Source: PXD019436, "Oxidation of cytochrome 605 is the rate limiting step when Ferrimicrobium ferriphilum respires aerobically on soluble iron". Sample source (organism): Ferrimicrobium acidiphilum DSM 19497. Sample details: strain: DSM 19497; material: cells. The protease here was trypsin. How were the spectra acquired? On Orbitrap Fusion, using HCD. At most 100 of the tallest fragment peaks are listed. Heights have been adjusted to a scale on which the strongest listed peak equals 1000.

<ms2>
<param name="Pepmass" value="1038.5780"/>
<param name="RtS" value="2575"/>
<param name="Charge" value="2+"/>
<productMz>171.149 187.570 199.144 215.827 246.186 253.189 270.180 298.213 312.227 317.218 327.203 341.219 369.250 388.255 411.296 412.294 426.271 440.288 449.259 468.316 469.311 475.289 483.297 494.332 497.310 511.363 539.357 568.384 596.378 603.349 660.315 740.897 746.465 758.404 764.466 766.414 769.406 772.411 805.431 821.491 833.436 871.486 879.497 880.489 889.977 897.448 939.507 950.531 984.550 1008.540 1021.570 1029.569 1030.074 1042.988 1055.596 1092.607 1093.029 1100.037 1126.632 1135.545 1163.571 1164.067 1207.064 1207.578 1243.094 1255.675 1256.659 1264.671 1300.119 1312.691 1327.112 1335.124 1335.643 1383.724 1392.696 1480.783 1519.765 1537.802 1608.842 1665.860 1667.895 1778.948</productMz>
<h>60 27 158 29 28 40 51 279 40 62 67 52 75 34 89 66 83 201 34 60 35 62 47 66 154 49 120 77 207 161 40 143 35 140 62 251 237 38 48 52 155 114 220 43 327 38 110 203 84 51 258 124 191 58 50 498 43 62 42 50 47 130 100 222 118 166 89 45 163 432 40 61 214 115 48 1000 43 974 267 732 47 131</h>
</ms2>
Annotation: y(3) (317.218), y(4) (388.255), y(5) (475.289), y(7) (603.349), y(8) (766.414), y(9) (879.497), y(10) (950.531), y(11) (1021.570), y(12) (1092.607), y(13) (1255.675), y(14) (1312.691), y(15) (1383.724), y(16) (1480.783), y(16)^2 (740.897), y(17) (1537.802), y(17)^2 (769.406), y(18) (1608.842), y(19) (1665.860), y(19)^2 (833.436), y(20) (1778.948), y(20)^2 (889.977), y(21)^2 (939.507), b(2) (199.144), b(3) (298.213), b(4) (411.296), b(5) (468.316), b(6) (539.357), b(7) (596.378), b(9) (764.466), b(10) (821.491), b(11) (984.550), b(12) (1055.596), b(13) (1126.632), b(9)-H2O (746.465), a(2) (171.149), a(6) (511.363), a(7) (568.384), parent-H2O^2 (1029.569), parent-NH3^2 (1030.074), int VLG (270.180), int VVL (312.227), int AAAL (327.203), int VLGA (341.219), int VVLG (369.250)
Likeliest peptide: VVVLGAGPAGYAAALYGASAGLK [confident]
Modified residues: none
Elemental formula: C96H154N24O27
Theoretical neutral mass: 2075.1415 Da
Mass error: -0.0 ppm
Explained intensity: 75%
Backbone bonds with an ion: 18 of 22
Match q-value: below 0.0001
Taxon: Ferrimicrobium acidiphilum
Specificity: one end was not made by the enzyme
Residues the ladder does not order: G17-A18, G21-K23